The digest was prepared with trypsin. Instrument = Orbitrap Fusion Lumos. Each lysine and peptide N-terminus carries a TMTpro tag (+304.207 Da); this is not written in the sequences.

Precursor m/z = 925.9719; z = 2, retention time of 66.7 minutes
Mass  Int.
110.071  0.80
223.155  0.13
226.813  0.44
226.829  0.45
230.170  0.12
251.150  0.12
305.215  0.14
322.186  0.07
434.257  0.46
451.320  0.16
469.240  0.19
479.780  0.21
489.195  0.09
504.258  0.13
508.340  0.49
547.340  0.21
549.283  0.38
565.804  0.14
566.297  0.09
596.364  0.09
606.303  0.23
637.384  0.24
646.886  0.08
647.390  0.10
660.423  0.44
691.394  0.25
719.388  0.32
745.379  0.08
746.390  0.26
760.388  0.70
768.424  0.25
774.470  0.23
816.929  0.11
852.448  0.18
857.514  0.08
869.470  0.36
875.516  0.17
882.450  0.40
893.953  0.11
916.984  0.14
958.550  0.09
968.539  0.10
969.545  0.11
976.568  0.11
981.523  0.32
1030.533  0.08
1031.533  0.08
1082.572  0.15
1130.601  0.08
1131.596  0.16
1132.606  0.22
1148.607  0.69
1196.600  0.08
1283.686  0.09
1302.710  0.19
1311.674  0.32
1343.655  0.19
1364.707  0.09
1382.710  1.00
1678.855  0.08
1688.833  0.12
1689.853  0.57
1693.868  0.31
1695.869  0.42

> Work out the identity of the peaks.
- 110.07: imm H
- 223.16: int(HI-CO)
- 251.15: int(HI)
- 305.22: intact tag
- 322.19: int(AHI)
- 434.26: b1
- 469.24: y4
- 547.34: b2
- 660.42: b3
- 760.39: b11++
- 774.47: b4
- 816.93: b12++
- 852.45: b13++
- 875.52: b5
- 958.55: b6-H2O
- 976.57: b6
- 1130.60: b8-H2O
- 1148.61: b8
- 1283.69: a9
- 1311.67: b9
- 1364.71: b10-H2O
- 1382.71: b10

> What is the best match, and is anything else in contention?
1. ELINTTGDYAHIAE - very high
Likely co-fragmented peptide: EDGIYVTMEGK, 2+, precursor 925.50. Ions: y1 451.32, y2 508.34, b2 549.28, b3 606.30, y3 637.38, b4 719.39, y4 768.42, y5 869.47, b5 882.45, y6 968.54, b6 981.52, b7 1082.57, y7 1131.60